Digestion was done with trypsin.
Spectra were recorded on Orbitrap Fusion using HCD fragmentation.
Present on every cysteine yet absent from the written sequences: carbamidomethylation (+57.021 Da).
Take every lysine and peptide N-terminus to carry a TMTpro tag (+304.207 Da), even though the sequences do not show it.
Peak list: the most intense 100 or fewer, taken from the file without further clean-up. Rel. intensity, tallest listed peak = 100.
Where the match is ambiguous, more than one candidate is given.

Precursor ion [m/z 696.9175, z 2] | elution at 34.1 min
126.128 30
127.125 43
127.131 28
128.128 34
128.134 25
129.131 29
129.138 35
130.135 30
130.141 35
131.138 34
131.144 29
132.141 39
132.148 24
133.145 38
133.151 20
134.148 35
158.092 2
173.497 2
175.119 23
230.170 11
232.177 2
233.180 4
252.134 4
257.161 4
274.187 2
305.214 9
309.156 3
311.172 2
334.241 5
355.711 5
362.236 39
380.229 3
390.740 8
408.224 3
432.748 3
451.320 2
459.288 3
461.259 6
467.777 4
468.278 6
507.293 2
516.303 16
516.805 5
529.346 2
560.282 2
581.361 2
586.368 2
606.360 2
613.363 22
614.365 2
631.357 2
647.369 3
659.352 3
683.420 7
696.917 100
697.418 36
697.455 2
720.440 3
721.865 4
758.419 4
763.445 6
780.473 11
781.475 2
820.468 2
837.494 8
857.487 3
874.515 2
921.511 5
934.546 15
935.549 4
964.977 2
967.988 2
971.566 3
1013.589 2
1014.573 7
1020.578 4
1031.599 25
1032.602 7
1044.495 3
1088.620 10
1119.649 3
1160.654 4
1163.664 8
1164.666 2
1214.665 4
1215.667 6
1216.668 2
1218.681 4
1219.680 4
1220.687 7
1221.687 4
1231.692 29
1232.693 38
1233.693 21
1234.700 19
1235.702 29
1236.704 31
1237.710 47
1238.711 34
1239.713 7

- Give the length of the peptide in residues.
  The peptide has 12 residues.

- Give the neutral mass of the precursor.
  First m/z − 1.00728, then × 2: 1391.820 Da.

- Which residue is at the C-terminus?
  Arginine (R).

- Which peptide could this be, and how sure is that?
  GPPGPPGGVVVR - almost certain

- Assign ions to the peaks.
  precursor++ 696.917; reporter 127.125; b1 362.236; reporter 132.141; reporter 133.145; precursor++ M+1 697.418; reporter 130.141; reporter 129.138; reporter 134.148; reporter 128.128; reporter 131.138; reporter 126.128; reporter 130.135; reporter 131.144; reporter 129.131; reporter 127.131; y11 1031.599; reporter 128.134; reporter 132.148; y1 175.119; b4 613.363; reporter 133.151; y11++ 516.303; y10 934.546; y8 780.473; intact tag 305.214; y8++ 390.740; y9 837.494; y11-NH3 1014.573; y11 M+1 1032.602; y7 683.420; y8-NH3 763.445; y11++ M+1 516.805; a1 334.241; b8 921.511; b9 1020.578; internal PPG 252.134; y2-NH3 257.161; y10 M+1 935.549; y10++ 467.777; internal GPPG 309.156; internal PPGGV 408.224; b10 1119.649; b2 459.288; y9-NH3 820.468; y1-NH3 158.092; b4 M+1 614.365; internal PGGV 311.172; y8 M+1 781.475; y2 274.187; y5 529.346; internal PPGGVV 507.293; y6 586.368